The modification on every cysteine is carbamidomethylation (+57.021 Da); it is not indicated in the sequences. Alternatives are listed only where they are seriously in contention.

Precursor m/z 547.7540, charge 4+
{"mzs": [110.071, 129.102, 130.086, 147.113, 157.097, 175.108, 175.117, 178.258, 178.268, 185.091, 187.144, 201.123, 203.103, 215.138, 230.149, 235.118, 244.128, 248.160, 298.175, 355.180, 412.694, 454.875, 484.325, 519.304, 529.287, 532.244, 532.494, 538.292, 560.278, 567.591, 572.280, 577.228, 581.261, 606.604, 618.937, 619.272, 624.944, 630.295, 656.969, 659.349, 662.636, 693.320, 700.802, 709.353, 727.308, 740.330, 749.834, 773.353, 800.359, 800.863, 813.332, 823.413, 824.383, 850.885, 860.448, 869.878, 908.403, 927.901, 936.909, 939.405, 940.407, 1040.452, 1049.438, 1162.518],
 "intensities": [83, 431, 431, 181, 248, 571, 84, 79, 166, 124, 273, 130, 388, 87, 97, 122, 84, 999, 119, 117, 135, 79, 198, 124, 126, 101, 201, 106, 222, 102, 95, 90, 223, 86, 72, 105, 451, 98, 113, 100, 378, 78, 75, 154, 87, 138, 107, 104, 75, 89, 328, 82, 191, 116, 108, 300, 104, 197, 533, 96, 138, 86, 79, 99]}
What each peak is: y1 147.113, y2 248.160, y5 581.261, y6 709.353, y6^2+ 355.180, y7 824.383, y7^2+ 412.694, y8 939.405, y9 1040.452, y13^2+ 749.834, y14^2+ 800.359, y15^2+ 850.885, y15^3+ 567.591, y16^2+ 908.403, y17^2+ 936.909, y17^3+ 624.944, y18^3+ 662.636, b2 203.103, b14^2+ 740.330, y1-H2O 129.102, y1-NH3 130.086, y2-H2O 230.149, y11-H2O^2+ 619.272, y17-H2O^2+ 927.901, b2-H2O 185.091, b3-H2O 298.175, a2 175.108, internal TI-CO 187.144, internal TI 215.138, internal DK 244.128, y14^2+ iso1 800.863
Best hit: TTIGDTTDKNTTDDKSMDTK (0.99)
PTMs: none | Elemental formula: C86H146N24O40S | Share of listed intensity explained: 63% | Bonds covered: 13 of 19 | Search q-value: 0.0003 | Protein match: Condensin complex subunit 2 (BRN1, P38170) | Protein positions: 431-450 | Taxon: Saccharomyces cerevisiae | Observed mass: 2186.987 Da | Order taken from the database: D8-T11, S16-D18

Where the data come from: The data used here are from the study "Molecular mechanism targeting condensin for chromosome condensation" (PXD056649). The biological material was derived from Saccharomyces cerevisiae. Crosslinking mass spectrometry of recombinant budding yeast proteins to map how the shugoshin Sgo1 binds the condensin subunit Ycg1. Full-length Sgo1 with the condensin holo-complex, and an Sgo1 fragment (350-590) with a Ycg1-Brn1 subcomplex, were crosslinked with BS3 or EDC and the crosslinked bands were digested and analysed. Sample conditions: material: recombinant full-length Sgo1 with condensin holo-complex; treatment: BS3 crosslinking; extract: gel band, GluC then trypsin digest. The protease here was trypsin. The mass spectrometer used for acquisition was Orbitrap Fusion Lumos.